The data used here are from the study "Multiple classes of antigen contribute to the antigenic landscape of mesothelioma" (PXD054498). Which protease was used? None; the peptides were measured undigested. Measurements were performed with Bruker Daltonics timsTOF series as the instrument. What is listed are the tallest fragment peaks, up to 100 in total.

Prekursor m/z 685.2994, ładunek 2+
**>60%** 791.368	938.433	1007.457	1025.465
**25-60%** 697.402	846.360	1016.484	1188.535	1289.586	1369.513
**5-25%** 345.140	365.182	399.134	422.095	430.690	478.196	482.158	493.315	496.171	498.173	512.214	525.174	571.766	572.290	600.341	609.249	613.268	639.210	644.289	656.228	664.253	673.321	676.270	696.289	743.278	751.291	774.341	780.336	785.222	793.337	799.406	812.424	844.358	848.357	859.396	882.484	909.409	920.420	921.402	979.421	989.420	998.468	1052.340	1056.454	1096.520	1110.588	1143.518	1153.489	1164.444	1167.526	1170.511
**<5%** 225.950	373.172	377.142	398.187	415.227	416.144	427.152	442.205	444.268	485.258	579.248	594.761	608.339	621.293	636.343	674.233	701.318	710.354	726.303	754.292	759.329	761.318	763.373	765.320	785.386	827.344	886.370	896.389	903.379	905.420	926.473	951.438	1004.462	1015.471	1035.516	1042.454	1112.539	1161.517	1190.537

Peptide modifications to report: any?
The answer is no.

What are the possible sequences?
1. KQSANDFFSYY 99%

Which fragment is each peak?
| m/z | ion |
|---|---|
| 345.140 | y2+ |
| 377.142 | internal NDF |
| 398.187 | b4-NH3+ |
| 415.227 | b4+ |
| 579.248 | y4+ |
| 594.761 | b10++ |
| 644.289 | b6+ |
| 726.303 | y5+ |
| 763.373 | a7+ |
| 774.341 | b7-NH3+ |
| 791.368 | b7+ |
| 920.420 | b8-H2O+ |
| 921.402 | b8-NH3+ |
| 938.433 | b8+ |
| 1007.457 | b9-H2O+ |
| 1025.465 | b9+ |
| 1170.511 | b10-H2O+ |
| 1188.535 | b10+ |
Likely interfering peptide: EEWNDPPAVKW, 2+, precursor 685.82. Ions: y5+ 600.341, b5+ 674.233, y6+ 697.402, y7+ 812.424, y8+ 926.473, y9+ 1112.539